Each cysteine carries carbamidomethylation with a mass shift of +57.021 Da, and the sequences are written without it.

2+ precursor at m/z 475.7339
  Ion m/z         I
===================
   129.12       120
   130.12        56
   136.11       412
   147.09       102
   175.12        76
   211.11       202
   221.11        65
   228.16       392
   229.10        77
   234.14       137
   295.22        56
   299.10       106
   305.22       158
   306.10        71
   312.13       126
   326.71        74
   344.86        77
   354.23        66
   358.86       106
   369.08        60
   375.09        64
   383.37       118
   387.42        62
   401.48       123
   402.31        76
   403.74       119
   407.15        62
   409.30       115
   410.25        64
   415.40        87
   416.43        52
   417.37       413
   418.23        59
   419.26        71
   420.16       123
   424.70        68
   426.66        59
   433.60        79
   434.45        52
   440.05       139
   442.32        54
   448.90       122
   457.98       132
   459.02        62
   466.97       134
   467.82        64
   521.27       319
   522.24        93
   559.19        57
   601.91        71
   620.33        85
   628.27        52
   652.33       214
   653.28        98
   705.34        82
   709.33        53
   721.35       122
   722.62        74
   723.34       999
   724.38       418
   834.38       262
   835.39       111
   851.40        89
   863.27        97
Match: VQAMTDASK 99%
Mods: none | Molecular formula: C38H67N11O15S | Calculated mass: 949.4539 Da | Error: -0.7 ppm | Backbone bonds with an ion: 8 of 8 | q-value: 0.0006 | Observed mass: 949.453 Da | Order not shown by the fragments: none
Peak identities: 129.12: y1-H2O | 147.09: y1 | 211.11: b2-NH3 | 228.16: b2 | 234.14: y2 | 299.10: b3 | 305.22: y3 | 326.71: y6(2+) | 417.37: y8-H2O(2+) | 420.16: y4 | 466.97: precursor-H2O(2+) | 521.27: y5 | 522.24: y5 iso1 | 628.27: b6-H2O | 652.33: y6 | 653.28: y6 iso1 | 705.34: y7-H2O | 723.34: y7 | 724.38: y7 iso1 | 834.38: y8-NH3 | 835.39: y8-NH3 iso1 | 851.40: y8

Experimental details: Proteolysis was carried out with trypsin. For these measurements the instrument was Orbitrap Fusion and fragmentation was done by HCD. Low-resolution MS/MS; allow 0.5 m/z on fragment masses.